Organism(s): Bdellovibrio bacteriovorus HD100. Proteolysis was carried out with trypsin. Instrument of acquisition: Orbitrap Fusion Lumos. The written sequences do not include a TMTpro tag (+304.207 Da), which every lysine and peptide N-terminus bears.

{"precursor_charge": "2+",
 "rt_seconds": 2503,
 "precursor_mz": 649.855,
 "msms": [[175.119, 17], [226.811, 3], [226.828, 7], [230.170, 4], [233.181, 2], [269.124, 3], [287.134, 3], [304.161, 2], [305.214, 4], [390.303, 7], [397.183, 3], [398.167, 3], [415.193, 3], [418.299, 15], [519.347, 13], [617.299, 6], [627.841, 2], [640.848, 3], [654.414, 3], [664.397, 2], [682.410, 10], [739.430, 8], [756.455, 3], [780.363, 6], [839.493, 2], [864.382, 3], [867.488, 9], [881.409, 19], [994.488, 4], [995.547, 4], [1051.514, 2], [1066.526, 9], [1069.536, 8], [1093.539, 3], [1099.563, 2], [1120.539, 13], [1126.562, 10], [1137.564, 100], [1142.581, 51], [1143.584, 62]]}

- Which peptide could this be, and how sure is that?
  LTYGQQER 99%

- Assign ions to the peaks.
  175.12 y1 | 287.13 y2-NH3 | 304.16 y2 | 305.21 intact tag | 390.30 a1 | 415.19 y3-NH3 | 418.30 b1 | 519.35 b2 | 617.30 y5 | 640.85 p-H2O 2+ | 654.41 a3 | 664.40 b3-H2O | 682.41 b3 | 739.43 b4 | 780.36 y6 | 839.49 a5 | 864.38 y7-NH3 | 867.49 b5 | 881.41 y7 | 995.55 b6

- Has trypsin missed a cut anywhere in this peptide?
  Missed cleavages: none.

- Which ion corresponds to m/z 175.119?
  The identity of the m/z 175.119 peak is y1: the last residue (R), charge 1+.

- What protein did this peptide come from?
  ATP-binding protein of ABC transporter (gldA, Q6MP43), residues 303 to 310.

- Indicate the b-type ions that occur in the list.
  b1, b2, b3, b4, b5 and b6.